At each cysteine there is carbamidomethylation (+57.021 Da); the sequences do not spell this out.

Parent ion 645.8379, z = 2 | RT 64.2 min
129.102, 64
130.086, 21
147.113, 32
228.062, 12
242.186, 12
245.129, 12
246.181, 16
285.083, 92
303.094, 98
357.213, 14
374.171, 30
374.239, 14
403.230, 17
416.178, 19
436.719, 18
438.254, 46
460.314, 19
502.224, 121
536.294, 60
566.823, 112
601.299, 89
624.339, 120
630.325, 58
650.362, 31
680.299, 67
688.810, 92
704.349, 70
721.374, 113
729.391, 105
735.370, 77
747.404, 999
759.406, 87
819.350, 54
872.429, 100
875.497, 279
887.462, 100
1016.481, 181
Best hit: (+43.01)-DSGLKPFEQVK
Est. probability: 90%
Molecular formula: C57H91N15O19; Precursor error: -0.2 ppm; Share of listed intensity explained: 60%; Cleavages seen: 7 of 10; Organism: Homo sapiens; Order taken from the database: S2-G3, P6-E8
Ion assignments: 129.10 -> y(1)-H2O, 130.09 -> y(1)-NH3, 147.11 -> y(1), 228.06 -> b(2)-H2O, 242.19 -> int LK, 245.13 -> int PF, 246.18 -> y(2), 285.08 -> b(3)-H2O, 303.09 -> b(3), 357.21 -> y(3)-NH3, 374.17 -> int PFE, 374.24 -> y(3), 416.18 -> b(4), 438.25 -> y(7)++, 566.82 -> y(10)++, 601.30 -> int PFEQV, 729.39 -> y(6)-H2O, 747.40 -> y(6), 875.50 -> y(7)

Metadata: Sample species: Homo sapiens. Conditions of this sample: clinical group: ovarian cancer metastasis; extract: ECM enrichment, urea solubilization, trypsin digest. Enzymatic digestion was performed using trypsin. Recorded on Q Exactive.